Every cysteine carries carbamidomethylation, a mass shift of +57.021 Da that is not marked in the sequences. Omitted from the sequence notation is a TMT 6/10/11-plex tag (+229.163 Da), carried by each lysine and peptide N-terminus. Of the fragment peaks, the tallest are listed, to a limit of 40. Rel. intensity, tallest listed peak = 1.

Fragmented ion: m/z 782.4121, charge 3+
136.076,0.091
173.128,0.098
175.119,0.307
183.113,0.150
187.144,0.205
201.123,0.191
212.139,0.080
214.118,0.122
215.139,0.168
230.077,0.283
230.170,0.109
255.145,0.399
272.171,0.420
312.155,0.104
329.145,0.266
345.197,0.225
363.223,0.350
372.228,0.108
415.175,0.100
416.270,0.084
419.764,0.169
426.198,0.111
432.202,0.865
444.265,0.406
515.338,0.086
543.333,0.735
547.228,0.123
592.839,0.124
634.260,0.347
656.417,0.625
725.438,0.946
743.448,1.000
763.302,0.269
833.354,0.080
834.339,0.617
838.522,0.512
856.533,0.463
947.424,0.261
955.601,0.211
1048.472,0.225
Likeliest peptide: DVVLSIVNDLTIAESN(deam)CPR (confidence 0.99)
Modified residues: deamidation on N16
Calculated mass: 2344.2147 Da
Intensity explained: 90%
Backbone bonds with an ion: 16 of 18
Organism: Homo sapiens
Fragment ions: y1 +R at 175.12, y2 +P at 272.17, y3 +C at 432.20, y4 +N(deam) at 547.23, y5 +S at 634.26, y6 +E at 763.30, y7 +A at 834.34, y8 +I at 947.42, y9 +T at 1048.47, b1 +D at 345.20, b2 +V at 444.27, b3 +V at 543.33, b4 +L at 656.42, b5 +S at 743.45, b6 +I at 856.53, b7 +V at 955.60, y2-17 at 255.15, y3-17 at 415.18, b5-18 at 725.44, b6-18 at 838.52, a2 at 416.27, a3 at 515.34, internal LS-28 at 173.13, internal LS-18 at 183.11, internal LT-28 at 187.14, internal LS at 201.12, internal VN at 214.12, internal LT at 215.14, internal ND at 230.08, internal VND at 329.15, cleaved tag at 230.17

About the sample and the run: The sample under study is from Homo sapiens. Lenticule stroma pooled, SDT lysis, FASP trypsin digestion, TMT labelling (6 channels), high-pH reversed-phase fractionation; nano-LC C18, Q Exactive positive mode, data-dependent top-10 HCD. The digesting enzyme was trypsin. Instrument: Q Exactive; fragmentation: HCD.